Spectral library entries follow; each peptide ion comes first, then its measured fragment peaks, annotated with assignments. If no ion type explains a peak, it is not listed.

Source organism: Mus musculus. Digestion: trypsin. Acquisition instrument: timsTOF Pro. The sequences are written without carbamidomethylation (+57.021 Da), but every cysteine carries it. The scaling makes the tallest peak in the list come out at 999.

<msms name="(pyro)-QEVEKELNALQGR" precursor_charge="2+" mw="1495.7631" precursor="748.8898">
<mzs>544.320 658.361 726.331 771.446 900.494 1028.581 1157.636 1496.770</mzs>
<intensities>17 30 16 37 35 39 23 999</intensities>
<label>"y5" "y6" "b6" "y7" "y8" "y9" "y10" "p"</label>
</msms>
How sure: 99%

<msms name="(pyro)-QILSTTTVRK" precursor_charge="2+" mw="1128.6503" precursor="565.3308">
<mzs>338.208 402.284 407.232 425.240 458.273 503.331 587.357 604.376 609.328 687.413 705.424 774.452 792.457 1129.656</mzs>
<intensities>44 16 16 40 11 79 19 262 30 43 259 20 428 999</intensities>
<label>"b3" "y3" "b4-H2O" "b4" "TTVR internal" "y4" "y5-NH3" "y5" "b6-H2O" "y6-H2O" "y6" "y7-H2O" "y7" "p"</label>
</msms>
How sure: 99%